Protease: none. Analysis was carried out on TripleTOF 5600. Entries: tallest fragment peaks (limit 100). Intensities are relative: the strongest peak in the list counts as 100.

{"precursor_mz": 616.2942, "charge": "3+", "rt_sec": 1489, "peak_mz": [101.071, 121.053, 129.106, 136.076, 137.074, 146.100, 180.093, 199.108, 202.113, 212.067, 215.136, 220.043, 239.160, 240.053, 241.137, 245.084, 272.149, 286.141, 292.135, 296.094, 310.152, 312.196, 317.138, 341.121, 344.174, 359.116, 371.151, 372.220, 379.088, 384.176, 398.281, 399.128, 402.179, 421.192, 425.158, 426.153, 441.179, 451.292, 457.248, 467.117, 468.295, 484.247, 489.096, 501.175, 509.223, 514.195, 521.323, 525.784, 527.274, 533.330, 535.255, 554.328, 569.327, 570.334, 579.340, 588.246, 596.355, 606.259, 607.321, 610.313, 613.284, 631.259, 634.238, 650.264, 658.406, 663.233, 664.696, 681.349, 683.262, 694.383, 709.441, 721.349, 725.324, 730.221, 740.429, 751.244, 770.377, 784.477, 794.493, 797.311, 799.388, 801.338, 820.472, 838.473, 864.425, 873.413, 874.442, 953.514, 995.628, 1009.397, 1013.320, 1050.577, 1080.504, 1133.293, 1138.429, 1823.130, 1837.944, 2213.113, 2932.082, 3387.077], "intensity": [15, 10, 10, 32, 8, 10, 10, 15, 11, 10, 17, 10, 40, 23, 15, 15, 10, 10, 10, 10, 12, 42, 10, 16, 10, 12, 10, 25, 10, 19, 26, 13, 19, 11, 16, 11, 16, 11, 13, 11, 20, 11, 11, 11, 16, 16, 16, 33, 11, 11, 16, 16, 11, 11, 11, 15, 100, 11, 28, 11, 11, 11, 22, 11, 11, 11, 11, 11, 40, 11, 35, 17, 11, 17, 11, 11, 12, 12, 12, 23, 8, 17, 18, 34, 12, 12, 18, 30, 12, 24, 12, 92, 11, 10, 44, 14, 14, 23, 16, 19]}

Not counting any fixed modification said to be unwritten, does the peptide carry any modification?
No modifications to list.

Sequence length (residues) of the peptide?
Residue count: 17.

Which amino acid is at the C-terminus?
V (valine).

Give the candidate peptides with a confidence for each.
DGADGAFYPDEIQRPPV [99%]

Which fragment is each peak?
101.071 immonium Q; 136.076 immonium Y; 215.136 y2; 312.196 y3; 359.116 b4; 468.295 y4; 525.784 y9(2+); 596.355 y5; 606.259 a7; 607.321 y10(2+); 634.238 b7; 709.441 y6; 797.311 b8; 820.472 y7-18; 838.473 y7; 953.514 y8; 1009.397 b10; 1050.577 y9; 1138.429 b11

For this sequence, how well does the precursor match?
The calculated m/z equals 616.2917; accordingly, the error equals +4.0 ppm.